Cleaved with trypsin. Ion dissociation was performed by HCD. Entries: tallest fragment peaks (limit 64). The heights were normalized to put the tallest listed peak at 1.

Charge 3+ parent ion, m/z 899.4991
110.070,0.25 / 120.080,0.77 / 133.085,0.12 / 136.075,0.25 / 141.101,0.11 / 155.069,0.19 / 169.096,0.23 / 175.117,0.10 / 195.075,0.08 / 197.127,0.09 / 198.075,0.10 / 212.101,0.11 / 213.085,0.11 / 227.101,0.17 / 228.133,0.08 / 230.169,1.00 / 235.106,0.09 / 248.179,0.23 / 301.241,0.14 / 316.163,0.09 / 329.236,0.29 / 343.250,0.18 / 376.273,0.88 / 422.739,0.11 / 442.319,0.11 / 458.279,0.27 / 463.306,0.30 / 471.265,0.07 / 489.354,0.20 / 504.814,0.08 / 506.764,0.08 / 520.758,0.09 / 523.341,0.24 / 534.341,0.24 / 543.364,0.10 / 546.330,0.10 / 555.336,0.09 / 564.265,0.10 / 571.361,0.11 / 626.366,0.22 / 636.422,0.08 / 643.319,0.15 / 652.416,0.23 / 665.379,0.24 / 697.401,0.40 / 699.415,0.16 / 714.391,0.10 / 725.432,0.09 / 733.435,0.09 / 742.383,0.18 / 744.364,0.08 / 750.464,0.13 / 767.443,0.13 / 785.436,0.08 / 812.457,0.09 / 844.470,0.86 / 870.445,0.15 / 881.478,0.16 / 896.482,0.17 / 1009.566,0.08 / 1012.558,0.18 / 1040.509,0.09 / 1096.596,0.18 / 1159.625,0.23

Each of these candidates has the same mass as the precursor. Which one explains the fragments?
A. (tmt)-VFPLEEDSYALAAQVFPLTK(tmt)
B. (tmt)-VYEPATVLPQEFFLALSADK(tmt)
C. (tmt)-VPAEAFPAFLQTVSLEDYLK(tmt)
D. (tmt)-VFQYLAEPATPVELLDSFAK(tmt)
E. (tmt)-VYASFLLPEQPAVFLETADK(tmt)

Chosen: C ((tmt)-VPAEAFPAFLQTVSLEDYLK(tmt)). How many b and y ions match? 2 for A, 2 for B, 13 for C, 3 for D and 2 for E.

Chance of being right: 0.99
Marked peaks: 376.27 y1 +K(tmt), 489.35 y2 +L, 652.42 y3 +Y, 767.44 y4 +D, 896.48 y5 +E, 1009.57 y6 +L, 1096.60 y7 +S, 329.24 b1 +(tmt)-V, 626.37 b4 +PAE, 697.40 b5 +A, 844.47 b6 +F, 1012.56 b8 +PA, 1159.63 b9 +F, 301.24 a1, 141.10 internal PA-CO, 169.10 internal PA, 316.16 internal AFP, 120.08 imm(F), 136.08 imm(Y), 230.17 whole tag